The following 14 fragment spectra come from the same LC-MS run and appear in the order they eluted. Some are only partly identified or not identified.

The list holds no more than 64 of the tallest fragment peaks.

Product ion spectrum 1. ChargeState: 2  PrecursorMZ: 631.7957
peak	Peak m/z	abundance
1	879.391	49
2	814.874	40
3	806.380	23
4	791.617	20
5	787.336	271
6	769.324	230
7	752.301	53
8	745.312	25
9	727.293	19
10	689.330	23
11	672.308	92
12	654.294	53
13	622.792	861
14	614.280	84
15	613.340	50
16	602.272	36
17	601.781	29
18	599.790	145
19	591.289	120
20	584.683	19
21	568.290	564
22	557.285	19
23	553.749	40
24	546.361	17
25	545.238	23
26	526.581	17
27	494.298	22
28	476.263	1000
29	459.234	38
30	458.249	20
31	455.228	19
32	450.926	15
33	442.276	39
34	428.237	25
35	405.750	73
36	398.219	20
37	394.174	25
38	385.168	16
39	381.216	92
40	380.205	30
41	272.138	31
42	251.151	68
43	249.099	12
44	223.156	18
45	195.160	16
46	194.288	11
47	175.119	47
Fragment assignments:
175.12: y1
476.26: y4
591.29: y5
553.75: y9²⁺
272.14: b2
428.24: b3
557.29: b4
672.31: b5
787.34: b6
394.17: b6²⁺
459.23: y4-NH3
545.24: y9-NH3²⁺
654.29: b5-H2O
769.32: b6-H2O
385.17: b6-H2O²⁺
622.79: p-H2O²⁺
First choice: RDREDDPGFR
Estimated probability: 0.90
Runners-up: nothing close
Modifications: none | Cleavages seen: 7 of 9 | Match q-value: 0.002

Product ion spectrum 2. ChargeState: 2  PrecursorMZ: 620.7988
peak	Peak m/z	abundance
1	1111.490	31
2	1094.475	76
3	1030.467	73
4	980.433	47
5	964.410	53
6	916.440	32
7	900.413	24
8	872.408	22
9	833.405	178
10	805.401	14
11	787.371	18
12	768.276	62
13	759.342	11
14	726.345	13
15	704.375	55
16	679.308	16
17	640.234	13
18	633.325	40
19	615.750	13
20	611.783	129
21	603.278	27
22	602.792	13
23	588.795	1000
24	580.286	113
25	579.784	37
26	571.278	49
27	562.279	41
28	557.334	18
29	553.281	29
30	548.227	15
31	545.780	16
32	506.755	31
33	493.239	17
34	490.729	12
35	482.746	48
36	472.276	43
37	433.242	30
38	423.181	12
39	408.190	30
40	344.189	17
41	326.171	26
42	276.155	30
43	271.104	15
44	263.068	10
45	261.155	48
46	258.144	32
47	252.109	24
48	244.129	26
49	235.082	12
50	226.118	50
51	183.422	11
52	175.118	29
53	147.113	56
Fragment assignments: none made
First choice: no confident match

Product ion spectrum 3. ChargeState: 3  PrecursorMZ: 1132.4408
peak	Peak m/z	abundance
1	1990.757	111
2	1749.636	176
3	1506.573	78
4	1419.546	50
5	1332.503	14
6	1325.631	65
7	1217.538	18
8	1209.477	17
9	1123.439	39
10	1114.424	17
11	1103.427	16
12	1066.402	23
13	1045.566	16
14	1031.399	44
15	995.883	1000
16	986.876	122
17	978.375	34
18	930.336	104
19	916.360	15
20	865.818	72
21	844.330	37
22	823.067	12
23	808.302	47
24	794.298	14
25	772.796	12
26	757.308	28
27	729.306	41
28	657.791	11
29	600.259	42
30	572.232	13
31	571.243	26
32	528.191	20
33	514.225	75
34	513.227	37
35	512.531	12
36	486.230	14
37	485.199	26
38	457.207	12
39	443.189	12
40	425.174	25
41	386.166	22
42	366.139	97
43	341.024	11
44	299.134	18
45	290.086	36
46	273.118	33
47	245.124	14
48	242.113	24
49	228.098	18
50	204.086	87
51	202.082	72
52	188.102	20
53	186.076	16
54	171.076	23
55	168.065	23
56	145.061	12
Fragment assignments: none made
First choice: unknown

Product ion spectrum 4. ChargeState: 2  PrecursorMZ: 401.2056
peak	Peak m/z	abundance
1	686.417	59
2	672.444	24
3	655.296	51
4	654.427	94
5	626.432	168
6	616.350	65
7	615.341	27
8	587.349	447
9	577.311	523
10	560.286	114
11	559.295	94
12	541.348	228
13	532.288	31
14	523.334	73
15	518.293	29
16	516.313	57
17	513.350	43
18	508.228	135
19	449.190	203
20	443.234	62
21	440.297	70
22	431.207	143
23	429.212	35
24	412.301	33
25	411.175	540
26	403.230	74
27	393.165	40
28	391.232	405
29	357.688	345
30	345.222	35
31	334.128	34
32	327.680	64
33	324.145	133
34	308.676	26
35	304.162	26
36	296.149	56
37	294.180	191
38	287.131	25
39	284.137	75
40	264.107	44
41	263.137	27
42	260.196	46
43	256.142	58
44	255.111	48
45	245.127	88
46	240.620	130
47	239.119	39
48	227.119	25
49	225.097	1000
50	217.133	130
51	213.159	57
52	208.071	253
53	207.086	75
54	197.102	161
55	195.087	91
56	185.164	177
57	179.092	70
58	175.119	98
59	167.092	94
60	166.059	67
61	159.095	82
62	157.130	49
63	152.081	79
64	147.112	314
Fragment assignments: none made
First choice: no peptide assigned

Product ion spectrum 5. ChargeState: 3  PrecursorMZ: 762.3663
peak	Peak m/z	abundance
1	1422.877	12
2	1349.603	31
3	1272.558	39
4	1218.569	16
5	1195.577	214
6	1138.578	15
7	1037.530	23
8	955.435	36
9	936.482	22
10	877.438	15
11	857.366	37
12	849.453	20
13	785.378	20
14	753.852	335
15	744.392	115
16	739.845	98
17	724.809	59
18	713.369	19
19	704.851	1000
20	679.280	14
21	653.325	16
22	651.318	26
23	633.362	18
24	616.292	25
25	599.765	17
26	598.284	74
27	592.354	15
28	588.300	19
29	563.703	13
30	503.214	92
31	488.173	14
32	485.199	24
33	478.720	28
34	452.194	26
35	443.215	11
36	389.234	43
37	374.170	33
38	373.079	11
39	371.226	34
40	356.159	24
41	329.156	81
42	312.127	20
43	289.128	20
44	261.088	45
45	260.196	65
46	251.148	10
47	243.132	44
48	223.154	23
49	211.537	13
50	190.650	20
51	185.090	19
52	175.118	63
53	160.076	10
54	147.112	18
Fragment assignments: none made
First choice: none found

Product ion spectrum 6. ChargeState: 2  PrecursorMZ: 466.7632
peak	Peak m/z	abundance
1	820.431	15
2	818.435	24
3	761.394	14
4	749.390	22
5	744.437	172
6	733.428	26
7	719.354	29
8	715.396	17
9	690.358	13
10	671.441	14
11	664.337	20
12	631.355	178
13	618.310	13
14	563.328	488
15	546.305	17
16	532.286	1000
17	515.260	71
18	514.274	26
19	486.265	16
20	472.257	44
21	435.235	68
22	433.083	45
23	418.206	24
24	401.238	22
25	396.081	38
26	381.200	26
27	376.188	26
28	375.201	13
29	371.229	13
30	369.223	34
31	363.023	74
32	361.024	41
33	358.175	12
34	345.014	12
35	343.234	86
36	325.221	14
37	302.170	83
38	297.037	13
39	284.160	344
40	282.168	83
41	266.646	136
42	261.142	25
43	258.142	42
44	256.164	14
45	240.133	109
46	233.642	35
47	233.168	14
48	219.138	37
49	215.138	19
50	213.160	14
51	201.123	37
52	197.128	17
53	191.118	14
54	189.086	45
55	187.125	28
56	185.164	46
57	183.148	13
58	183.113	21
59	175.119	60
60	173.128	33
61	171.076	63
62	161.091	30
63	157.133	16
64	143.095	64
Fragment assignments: none made
First choice: no reliable match

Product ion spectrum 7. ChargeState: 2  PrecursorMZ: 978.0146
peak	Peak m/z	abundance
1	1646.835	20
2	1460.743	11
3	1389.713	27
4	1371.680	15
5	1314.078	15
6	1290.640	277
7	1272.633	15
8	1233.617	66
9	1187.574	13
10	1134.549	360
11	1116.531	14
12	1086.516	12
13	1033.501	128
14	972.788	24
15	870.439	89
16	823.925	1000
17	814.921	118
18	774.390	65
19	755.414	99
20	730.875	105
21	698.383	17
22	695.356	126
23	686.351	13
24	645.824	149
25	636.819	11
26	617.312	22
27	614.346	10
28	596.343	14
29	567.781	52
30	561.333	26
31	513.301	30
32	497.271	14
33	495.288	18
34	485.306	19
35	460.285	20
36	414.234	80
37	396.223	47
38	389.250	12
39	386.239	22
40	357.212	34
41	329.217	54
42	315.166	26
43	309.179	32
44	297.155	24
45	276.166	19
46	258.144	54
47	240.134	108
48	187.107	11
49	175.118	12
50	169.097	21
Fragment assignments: none made
First choice: unidentified

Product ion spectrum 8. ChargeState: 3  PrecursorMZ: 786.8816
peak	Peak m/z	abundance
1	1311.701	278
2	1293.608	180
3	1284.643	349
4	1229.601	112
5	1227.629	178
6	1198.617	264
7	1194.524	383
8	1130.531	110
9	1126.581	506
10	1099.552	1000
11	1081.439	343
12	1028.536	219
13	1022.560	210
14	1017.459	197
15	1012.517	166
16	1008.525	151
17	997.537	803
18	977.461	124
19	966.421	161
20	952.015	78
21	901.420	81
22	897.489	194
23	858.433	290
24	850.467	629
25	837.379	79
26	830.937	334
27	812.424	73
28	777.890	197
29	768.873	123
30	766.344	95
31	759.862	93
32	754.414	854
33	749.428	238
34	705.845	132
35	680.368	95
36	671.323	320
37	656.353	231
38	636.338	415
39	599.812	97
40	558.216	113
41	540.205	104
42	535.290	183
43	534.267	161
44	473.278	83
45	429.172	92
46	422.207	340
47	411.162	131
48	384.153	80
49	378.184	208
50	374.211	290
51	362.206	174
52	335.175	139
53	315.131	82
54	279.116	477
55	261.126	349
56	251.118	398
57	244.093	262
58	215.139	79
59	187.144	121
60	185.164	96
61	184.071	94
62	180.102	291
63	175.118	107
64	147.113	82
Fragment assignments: none made
First choice: not identified

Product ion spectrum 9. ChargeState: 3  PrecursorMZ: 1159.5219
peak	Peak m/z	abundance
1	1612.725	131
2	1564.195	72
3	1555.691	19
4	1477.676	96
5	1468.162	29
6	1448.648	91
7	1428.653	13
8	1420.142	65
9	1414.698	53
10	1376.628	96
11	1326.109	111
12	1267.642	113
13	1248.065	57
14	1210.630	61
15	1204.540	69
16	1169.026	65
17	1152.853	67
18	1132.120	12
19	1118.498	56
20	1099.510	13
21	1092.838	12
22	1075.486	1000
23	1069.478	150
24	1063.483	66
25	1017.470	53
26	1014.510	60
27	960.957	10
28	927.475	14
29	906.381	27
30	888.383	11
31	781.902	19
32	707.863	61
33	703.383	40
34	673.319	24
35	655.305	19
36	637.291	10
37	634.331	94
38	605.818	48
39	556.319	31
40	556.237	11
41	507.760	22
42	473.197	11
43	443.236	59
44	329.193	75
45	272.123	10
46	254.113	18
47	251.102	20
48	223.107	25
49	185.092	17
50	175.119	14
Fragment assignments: none made
First choice: no peptide assigned

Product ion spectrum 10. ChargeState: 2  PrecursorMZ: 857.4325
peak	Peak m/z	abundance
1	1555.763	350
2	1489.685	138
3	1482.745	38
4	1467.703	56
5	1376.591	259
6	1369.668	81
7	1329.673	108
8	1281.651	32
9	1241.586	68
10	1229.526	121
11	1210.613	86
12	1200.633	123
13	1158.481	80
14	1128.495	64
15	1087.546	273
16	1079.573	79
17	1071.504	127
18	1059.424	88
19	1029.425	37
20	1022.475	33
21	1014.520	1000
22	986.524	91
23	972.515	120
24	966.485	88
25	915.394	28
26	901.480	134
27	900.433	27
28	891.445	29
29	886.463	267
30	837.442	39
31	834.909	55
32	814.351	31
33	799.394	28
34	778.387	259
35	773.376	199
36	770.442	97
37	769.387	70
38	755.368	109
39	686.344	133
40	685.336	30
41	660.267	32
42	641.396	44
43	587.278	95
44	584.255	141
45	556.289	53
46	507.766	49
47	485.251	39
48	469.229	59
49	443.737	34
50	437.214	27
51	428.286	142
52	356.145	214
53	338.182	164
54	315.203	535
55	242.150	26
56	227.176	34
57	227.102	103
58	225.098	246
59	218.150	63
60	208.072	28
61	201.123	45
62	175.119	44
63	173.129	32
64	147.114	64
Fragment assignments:
175.12: y1
837.44: y7
966.49: y8
1079.57: y9
1210.61: y10
1281.65: y11
1467.70: y13
First choice: VFGEAMLEETGYVIR
Estimated probability: 0.85
Runners-up: nothing close
Modifications: none | Cleavages seen: 7 of 14 | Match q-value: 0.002

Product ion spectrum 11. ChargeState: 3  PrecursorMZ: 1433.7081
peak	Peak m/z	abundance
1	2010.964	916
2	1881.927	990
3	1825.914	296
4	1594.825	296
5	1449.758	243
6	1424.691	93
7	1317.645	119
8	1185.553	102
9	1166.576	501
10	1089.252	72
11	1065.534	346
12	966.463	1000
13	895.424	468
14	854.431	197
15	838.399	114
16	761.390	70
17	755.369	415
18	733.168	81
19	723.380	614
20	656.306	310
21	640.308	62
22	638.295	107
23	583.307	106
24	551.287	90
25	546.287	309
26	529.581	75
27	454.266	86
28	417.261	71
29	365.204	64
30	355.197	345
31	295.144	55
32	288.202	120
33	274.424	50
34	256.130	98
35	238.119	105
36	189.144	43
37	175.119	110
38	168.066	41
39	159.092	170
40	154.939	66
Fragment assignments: none made
First choice: no peptide assigned

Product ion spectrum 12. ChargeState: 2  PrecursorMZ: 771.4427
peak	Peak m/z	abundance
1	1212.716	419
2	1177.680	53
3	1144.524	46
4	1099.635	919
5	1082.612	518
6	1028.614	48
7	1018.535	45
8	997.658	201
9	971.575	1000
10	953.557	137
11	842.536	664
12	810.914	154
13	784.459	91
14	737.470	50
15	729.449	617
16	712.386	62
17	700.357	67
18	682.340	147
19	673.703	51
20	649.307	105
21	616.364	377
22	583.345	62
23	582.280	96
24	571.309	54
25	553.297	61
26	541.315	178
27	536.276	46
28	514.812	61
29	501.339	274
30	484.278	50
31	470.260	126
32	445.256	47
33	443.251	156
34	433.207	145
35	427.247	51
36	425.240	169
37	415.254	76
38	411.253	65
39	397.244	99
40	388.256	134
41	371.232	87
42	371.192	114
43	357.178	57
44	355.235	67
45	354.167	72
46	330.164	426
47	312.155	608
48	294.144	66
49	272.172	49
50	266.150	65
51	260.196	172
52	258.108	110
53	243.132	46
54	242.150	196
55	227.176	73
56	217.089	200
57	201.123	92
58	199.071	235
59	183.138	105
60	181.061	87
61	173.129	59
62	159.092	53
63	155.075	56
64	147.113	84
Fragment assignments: none made
First choice: unknown

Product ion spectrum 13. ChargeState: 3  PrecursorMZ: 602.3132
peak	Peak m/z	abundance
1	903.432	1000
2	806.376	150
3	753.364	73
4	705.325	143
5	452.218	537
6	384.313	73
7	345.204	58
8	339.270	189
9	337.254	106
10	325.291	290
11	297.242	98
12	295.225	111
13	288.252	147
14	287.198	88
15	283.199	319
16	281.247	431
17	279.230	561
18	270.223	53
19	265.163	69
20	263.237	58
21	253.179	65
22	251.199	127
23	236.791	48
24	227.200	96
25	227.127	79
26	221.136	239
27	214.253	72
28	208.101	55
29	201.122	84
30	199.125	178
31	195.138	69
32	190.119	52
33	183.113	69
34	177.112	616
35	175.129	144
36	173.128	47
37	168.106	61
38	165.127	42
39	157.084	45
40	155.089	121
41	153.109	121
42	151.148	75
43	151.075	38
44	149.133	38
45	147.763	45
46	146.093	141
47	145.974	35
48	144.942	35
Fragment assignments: none made
First choice: unidentified

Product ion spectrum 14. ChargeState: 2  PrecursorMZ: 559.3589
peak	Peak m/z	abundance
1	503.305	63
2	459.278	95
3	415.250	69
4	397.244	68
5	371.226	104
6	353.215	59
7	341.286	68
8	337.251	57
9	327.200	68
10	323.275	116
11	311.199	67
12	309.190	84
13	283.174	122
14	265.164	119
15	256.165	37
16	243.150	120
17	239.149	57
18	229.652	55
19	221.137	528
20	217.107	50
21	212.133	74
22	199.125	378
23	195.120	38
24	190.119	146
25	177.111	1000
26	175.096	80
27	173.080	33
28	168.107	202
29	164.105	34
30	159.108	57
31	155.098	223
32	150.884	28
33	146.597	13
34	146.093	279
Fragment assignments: none made
First choice: unassigned

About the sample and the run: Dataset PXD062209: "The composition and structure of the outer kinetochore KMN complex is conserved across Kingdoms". organism=Arabidopsis thaliana. Arabidopsis cell cultures expressing GSrhino-tagged baits; GSrhino affinity pull-down, on-bead tryptic digestion; LC-MS/MS on Q Exactive; NSAF-based filtering against a control AP-MS dataset. The sample: material: cell suspension culture; extract: GSrhino affinity purification, on-bead digest. The digesting enzyme was trypsin. Spectra were acquired on Q Exactive.